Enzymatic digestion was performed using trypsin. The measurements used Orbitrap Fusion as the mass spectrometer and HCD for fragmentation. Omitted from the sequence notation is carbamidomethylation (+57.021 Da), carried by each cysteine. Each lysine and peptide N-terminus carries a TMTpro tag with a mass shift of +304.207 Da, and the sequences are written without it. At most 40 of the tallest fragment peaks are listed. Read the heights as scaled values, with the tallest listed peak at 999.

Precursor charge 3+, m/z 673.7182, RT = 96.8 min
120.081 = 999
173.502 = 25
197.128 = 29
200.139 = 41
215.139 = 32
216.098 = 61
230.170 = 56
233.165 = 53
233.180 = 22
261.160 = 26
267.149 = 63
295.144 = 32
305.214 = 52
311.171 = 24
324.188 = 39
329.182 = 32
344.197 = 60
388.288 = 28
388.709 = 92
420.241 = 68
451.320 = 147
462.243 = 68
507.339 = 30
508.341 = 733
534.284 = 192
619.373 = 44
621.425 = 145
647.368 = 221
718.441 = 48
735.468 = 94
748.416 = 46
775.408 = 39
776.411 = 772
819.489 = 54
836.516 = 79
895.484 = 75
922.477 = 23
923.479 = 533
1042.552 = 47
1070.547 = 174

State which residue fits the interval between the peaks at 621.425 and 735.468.
A gap of 114.043 fits asparagine (N), residue mass 114.043.

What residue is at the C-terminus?
K, that is, lysine.

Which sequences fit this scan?
1) DNLEFFLTNLGK [99%]

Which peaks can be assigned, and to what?
imm(F): 120.081
internal LT-H2O: 197.128
internal LT: 215.139
internal TN: 216.098
internal FL-CO: 233.165
internal FL: 261.160
internal FF-CO: 267.149
internal FF: 295.144
tag ion: 305.214
internal LTN-H2O: 311.171
internal LTN: 329.182
b1: 420.241
y1: 451.320
y2: 508.341
b2: 534.284
a3: 619.373
y3: 621.425
b3: 647.368
y4-NH3: 718.441
y4: 735.468
a4: 748.416
b4: 776.411
y5-NH3: 819.489
y5: 836.516
a5: 895.484
b5: 923.479
a6: 1042.552
b6: 1070.547

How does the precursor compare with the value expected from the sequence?
Theory gives m/z 673.7184; the error is then -0.3 ppm.

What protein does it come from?
Fatty acid synthase (Fasn, P12785), residues 791 to 802.